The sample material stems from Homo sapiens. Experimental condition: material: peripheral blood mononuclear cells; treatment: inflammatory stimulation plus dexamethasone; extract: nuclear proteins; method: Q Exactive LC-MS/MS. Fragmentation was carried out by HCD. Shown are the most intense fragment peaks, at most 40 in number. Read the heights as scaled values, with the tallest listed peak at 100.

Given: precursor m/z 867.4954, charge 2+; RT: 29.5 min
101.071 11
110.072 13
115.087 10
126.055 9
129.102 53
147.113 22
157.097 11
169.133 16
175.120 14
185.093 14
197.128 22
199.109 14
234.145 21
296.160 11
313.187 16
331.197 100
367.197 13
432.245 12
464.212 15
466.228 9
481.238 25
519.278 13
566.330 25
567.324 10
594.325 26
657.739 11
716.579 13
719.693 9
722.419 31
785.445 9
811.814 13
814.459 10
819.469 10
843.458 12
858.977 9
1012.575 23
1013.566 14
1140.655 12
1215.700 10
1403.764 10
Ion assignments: 331.197 is y3; 129.102 is y1-H2O; 722.419 is b7; 594.325 is b6; 566.330 is a6; 481.238 is b5; 1012.575 is y10; 197.128 is int(PV); 147.113 is y1; 234.145 is y2; 169.133 is int(PV-CO); 313.187 is y3-H2O; 464.212 is b5-NH3; 199.109 is int(PT); 185.093 is int(PS); 367.197 is b4; 519.278 is y5; 1140.655 is y11; 432.245 is y4; 296.160 is b3; 157.097 is int(PS-CO); 814.459 is y8; 1215.700 is b12; 819.469 is b8; 785.445 is b16-H2O++; 858.977 is parent-NH3++
Proposed peptide: PPTANIKPTPVVSTPSK
Match confidence: very high
Modified residues: none
Molecular formula: C78H132N20O24
Calculated monoisotopic mass: 1732.9723 Da
Precursor error: +2.3 ppm
Explained intensity: 77%
Source protein: Nucleoprotein TPR (TPR, P12270)
Residues: 1664-1680
Measured neutral mass: 1732.976 Da